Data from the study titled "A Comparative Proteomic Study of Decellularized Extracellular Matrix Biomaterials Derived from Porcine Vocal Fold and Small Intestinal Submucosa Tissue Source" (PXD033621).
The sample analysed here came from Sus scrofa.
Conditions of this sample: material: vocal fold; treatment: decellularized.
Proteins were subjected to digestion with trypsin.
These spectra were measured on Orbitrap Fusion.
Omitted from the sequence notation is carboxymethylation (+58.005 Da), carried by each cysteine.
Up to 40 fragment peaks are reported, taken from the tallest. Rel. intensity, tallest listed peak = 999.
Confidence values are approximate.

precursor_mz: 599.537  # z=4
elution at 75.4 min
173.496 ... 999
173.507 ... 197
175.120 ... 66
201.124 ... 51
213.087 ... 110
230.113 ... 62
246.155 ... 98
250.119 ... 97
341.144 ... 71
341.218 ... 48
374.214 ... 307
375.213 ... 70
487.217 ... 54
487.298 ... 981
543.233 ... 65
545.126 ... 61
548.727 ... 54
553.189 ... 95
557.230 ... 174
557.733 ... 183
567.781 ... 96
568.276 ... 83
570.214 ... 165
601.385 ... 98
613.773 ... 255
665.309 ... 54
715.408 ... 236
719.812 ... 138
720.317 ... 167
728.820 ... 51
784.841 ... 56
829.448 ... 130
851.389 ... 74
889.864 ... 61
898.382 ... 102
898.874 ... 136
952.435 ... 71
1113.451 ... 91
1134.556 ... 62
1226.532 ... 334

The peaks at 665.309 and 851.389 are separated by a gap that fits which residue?
Gap: 186.080 | Match: tryptophan (W) | Residue mass: 186.079

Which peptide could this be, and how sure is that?
NYLHHWTCLPDQNDIIQAR
Match probability: 0.99

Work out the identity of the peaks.
y1 at 175.120, int PD at 213.087, y2 at 246.155, a2 at 250.119, int PDQ at 341.144, y3 at 374.214, y4 at 487.298, b8++ at 557.230, b8++ 13C at 557.733, int PDQND at 570.214, b9++ at 613.773, b5 at 665.309, y6 at 715.408, b11++ at 719.812, b11++ 13C at 720.317, y7 at 829.448, b6 at 851.389, b14-NH3++ at 889.864, b14++ at 898.382, b7 at 952.435, b8 at 1113.451, b9 at 1226.532